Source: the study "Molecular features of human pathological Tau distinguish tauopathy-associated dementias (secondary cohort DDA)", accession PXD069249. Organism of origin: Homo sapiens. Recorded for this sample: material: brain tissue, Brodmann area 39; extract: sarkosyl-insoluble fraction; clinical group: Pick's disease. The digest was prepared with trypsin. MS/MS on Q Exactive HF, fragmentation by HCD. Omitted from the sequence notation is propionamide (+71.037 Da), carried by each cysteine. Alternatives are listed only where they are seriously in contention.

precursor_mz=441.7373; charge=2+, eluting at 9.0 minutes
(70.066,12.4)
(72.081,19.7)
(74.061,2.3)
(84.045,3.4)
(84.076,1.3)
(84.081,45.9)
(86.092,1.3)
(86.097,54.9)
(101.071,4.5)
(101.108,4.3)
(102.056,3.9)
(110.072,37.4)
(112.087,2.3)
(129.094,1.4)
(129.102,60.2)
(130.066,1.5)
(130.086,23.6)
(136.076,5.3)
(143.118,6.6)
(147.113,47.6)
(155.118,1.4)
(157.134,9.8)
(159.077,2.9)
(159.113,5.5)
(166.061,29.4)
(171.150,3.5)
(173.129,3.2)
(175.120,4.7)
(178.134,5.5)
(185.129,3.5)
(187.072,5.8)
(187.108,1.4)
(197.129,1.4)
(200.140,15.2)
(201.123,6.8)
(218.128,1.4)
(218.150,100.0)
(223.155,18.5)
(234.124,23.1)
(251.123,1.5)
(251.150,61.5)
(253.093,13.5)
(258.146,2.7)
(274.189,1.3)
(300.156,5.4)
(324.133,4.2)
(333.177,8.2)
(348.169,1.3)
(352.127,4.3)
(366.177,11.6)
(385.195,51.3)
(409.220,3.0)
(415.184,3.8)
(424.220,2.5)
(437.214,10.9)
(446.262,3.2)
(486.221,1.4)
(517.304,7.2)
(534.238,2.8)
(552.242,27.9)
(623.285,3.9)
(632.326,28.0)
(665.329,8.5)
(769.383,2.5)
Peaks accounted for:
84.08  imm K-NH3
86.10  imm L/I
101.11  imm K
110.07  imm H
129.10  y1-H2O
130.09  y1-NH3
147.11  y1
157.13  internal AL-CO
159.08  internal DA-CO
185.13  internal AL
187.07  internal DA
200.14  y2-H2O
201.12  y2-NH3
218.15  y2
223.16  a2
251.15  b2
253.09  internal HD
300.16  internal DAL
324.13  internal HDA
333.18  y3
348.17  b3-H2O
366.18  b3
385.20  y7²⁺
409.22  a4
415.18  internal DALD
437.21  b4
446.26  y4
517.30  y5
632.33  y6
665.33  b6
769.38  y7
Peptide matches:
1. LHDALDAK	secure, 99%
Modifications: none
Formula: C38H63N11O13
Matched intensity: 77%
Cleavages seen: 7 of 7
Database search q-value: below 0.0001
From protein: Fumarate hydratase, mitochondrial (FH, P07954)
Residues: 214-221
Precursor neutral mass: 881.460 Da
Residues whose order the peaks leave open: none